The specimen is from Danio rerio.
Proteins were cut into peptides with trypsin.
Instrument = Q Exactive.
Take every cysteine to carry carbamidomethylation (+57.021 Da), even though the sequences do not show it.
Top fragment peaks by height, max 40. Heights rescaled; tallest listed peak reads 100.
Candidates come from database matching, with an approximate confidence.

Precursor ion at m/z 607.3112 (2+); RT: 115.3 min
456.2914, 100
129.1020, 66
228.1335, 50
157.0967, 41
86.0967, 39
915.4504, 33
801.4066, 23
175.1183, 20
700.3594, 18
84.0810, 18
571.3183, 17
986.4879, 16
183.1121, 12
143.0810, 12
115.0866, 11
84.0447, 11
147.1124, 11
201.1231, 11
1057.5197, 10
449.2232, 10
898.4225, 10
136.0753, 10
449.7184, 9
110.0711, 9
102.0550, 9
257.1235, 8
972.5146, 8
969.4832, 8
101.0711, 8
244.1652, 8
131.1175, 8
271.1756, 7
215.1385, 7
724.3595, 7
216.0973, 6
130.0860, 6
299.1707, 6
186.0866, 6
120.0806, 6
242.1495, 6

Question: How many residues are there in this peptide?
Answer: Residue count: 12.

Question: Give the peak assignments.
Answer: [(84.0447, "immonium E-H2O"), (86.0967, "immonium L/I"), (102.0550, "immonium E"), (115.0866, "int(AA-CO)"), (129.1020, "a2"), (143.0810, "int(AA)"), (157.0967, "b2"), (175.1183, "y1"), (186.0866, "int(AN)"), (216.0973, "int(NT)"), (228.1335, "b3"), (242.1495, "int(VAA)"), (257.1235, "int(AAN)"), (271.1756, "a4"), (299.1707, "b4"), (449.2232, "y8-H2O++"), (449.7184, "y8-NH3++"), (456.2914, "y4"), (571.3183, "y5"), (700.3594, "y6"), (801.4066, "y7"), (898.4225, "y8-NH3"), (915.4504, "y8"), (986.4879, "y9"), (1057.5197, "y10")]

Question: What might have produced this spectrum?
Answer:
  GVAANTEDPLAR (almost certain)

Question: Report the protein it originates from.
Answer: Talin-1 isoform X1 (tln1, A0A8M2B1K5), residues 1155 to 1166.

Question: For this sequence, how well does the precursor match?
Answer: Calc. m/z 607.3122, error -1.7 ppm.

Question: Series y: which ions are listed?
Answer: y1, y4, y5, y6, y7, y8, y9 and y10.